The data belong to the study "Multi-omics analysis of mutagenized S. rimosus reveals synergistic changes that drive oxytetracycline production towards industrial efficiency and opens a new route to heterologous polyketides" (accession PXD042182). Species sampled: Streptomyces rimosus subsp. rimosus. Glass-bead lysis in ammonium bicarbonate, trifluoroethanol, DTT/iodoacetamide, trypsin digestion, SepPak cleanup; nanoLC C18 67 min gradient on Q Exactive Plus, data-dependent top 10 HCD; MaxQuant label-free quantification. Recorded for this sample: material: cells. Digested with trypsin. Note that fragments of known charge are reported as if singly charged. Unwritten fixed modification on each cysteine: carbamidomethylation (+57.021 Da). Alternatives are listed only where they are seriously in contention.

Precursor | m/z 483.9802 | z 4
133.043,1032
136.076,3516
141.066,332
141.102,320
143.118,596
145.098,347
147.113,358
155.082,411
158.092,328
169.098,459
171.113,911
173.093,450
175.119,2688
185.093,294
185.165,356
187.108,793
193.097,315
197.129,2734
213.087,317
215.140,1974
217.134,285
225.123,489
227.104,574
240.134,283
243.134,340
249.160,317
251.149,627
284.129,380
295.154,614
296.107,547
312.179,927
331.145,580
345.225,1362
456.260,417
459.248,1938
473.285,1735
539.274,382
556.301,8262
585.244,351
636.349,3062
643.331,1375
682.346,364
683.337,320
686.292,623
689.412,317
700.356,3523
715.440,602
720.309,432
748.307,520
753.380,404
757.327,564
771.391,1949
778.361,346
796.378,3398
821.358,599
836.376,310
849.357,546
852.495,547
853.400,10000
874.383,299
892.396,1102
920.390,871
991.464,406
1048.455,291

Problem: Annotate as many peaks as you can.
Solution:
m/z 175.12: y1 +R
m/z 312.18: y2 +H
m/z 459.25: y3 +F
m/z 556.30: y4 +P
m/z 643.33: y5 +S
m/z 700.36: y6 +G
m/z 771.39: y7 +A
m/z 243.13: b2 +EL
m/z 158.09: y1-17
m/z 295.15: y2-17
m/z 539.27: y4-17
m/z 682.35: y6-18
m/z 753.38: y7-18
m/z 225.12: b2-18
m/z 215.14: a2
m/z 145.10: internal AT-28
m/z 155.08: internal AT-18
m/z 173.09: internal AT
m/z 185.09: internal SP
m/z 136.08: immonium Y

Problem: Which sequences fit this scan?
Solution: ELATGEHGFGYAGSPFHR - almost certain, 99%